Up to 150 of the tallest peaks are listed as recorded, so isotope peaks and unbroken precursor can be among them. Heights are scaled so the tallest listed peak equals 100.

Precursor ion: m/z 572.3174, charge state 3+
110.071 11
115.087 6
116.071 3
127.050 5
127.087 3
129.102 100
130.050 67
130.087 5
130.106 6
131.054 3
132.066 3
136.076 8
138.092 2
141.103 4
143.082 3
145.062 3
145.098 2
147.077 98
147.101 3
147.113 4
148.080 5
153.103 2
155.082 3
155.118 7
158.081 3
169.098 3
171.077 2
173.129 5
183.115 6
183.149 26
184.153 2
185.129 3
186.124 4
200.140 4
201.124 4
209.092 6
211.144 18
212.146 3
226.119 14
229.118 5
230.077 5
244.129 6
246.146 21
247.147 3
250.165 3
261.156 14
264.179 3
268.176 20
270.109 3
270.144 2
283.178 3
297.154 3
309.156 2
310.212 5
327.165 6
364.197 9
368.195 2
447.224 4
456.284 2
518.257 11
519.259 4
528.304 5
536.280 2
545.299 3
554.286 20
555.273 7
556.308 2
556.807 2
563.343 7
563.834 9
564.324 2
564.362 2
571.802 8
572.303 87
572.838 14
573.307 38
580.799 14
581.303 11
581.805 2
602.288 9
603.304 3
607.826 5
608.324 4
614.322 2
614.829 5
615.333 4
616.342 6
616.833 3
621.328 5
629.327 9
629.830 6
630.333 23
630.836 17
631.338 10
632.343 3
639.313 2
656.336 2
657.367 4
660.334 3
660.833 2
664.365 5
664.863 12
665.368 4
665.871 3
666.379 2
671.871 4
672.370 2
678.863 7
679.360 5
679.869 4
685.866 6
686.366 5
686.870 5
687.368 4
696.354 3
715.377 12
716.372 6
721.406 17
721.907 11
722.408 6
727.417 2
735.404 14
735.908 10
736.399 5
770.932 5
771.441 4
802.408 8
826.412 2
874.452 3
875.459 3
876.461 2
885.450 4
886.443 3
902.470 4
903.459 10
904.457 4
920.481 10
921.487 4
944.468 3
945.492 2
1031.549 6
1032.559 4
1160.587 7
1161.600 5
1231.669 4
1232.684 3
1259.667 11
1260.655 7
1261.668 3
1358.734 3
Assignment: SQRTEISTKEVPIVQ
Probability: 0.99
Modified residues: none | Elemental formula: C73H127N21O26 | Share of listed intensity explained: 34% | Organism: Homo sapiens | Order not shown by the fragments: S1-E5
Interpreted peaks: 130.050 = y1-17, 131.054 = y1-17 iso1, 147.077 = y1, 148.080 = y1 iso1, 229.118 = y2-17, 246.146 = y2, 247.147 = y2 iso1, 310.212 = int. VPI, 456.284 = y4, 580.799 = b10^2+, 581.303 = b10^2+ iso1, 581.805 = b10^2+ iso2, 602.288 = b5, 621.328 = b11-18^2+, 630.333 = b11^2+, 630.836 = b11^2+ iso1, 631.338 = b11^2+ iso2, 678.863 = b12^2+, 679.360 = b12^2+ iso1, 715.377 = b6, 735.404 = b13^2+, 735.908 = b13^2+ iso1, 802.408 = b7, 875.459 = a8, 876.461 = a8 iso1, 885.450 = b8-18, 903.459 = b8, 904.457 = b8 iso1, 1031.549 = b9, 1032.559 = b9 iso1, 1160.587 = b10, 1161.600 = b10 iso1, 1231.669 = a11, 1259.667 = b11

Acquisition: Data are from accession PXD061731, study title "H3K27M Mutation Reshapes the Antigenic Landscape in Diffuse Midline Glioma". organism=Homo sapiens. Experimental condition: strain: BT245; material: cells; genotype: H3K27M knockout (mutant H3F3A allele disrupted); health: diffuse midline glioma, H3K27-altered; treatment: untreated; medium: tumour stem medium; extract: HLA class I immunoprecipitation (W6/32). The analysis was done without digesting the sample with a protease. Acquired on Orbitrap Exploris 480 with HCD.